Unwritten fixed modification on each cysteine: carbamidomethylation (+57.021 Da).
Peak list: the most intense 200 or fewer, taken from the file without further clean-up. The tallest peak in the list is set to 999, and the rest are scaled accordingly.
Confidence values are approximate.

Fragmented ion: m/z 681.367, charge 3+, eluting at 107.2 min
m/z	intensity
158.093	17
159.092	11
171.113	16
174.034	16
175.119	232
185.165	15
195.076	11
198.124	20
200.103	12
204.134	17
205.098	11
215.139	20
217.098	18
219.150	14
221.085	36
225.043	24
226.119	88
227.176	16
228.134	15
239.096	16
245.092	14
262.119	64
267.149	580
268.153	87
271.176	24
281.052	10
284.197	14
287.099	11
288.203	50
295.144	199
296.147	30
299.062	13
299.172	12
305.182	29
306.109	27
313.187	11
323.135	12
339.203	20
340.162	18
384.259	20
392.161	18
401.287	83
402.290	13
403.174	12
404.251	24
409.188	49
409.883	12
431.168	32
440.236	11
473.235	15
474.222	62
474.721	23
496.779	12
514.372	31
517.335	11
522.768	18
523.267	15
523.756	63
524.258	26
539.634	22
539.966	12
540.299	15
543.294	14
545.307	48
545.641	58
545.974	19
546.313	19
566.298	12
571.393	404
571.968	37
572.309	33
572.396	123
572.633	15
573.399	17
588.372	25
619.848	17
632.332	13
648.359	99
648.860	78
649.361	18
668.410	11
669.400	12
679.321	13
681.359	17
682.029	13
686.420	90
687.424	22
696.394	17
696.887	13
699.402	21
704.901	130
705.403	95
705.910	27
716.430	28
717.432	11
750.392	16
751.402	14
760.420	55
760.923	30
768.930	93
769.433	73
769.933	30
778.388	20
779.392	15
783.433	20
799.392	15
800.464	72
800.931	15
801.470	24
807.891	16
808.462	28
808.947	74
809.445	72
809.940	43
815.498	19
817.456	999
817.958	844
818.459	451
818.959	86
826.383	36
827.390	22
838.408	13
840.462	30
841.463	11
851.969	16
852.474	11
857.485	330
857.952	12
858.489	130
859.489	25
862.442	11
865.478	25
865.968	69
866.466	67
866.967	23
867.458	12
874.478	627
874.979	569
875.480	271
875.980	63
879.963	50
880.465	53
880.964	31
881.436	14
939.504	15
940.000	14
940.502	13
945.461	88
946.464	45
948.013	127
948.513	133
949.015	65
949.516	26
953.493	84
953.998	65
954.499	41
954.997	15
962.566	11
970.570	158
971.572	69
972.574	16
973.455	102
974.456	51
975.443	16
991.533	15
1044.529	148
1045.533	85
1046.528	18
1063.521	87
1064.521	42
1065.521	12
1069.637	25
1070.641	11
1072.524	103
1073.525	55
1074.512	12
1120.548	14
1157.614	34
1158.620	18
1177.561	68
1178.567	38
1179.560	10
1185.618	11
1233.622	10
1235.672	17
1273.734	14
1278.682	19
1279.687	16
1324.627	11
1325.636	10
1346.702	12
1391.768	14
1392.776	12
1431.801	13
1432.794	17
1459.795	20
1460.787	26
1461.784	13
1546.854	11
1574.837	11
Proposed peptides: no confident match
Neutral mass: 2041.079 Da

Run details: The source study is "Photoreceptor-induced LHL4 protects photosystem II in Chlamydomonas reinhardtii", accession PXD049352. The sample was prepared from Chlamydomonas reinhardtii. Peptides were generated by digestion with trypsin. Acquisition was done on Orbitrap Exploris 480.